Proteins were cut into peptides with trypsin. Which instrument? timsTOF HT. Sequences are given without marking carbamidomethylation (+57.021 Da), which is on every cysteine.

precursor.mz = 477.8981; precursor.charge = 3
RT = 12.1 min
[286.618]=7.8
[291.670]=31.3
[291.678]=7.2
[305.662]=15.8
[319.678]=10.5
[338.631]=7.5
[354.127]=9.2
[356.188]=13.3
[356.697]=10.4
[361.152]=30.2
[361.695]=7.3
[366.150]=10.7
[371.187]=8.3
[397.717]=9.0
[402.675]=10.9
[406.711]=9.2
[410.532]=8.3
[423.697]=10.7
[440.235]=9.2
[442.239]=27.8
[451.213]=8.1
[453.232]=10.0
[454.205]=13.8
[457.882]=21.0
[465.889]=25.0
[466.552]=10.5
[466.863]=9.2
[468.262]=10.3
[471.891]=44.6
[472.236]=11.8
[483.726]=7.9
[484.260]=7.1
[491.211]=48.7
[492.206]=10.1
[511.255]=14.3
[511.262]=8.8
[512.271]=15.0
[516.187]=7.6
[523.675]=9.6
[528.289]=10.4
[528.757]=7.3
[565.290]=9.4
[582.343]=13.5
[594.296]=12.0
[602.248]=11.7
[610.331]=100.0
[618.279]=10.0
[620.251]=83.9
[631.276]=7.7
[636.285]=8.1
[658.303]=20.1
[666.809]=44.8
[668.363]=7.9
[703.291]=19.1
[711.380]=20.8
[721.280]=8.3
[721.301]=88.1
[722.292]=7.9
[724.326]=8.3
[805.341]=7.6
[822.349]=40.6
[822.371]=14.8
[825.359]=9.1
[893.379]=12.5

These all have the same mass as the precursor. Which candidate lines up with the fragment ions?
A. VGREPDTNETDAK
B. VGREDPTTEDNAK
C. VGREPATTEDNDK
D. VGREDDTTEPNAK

C
In terms of matched b and y ions, the counts are 3 for A, 2 for B, 13 for C and 2 for D.

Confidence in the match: 99%
Fragment ions:
491.211,y4
620.251,y5
721.301,y6
361.152,y6(2+)
822.349,y7
893.379,y8
666.809,y12(2+)
442.239,b4
610.331,b6
711.380,b7
356.188,b7(2+)
406.711,b8(2+)
528.757,b10(2+)
602.248,y5-18
703.291,y6-18
402.675,y7-18(2+)
658.303,y12-17(2+)
397.717,b8-18(2+)
471.891,parent-18(3+)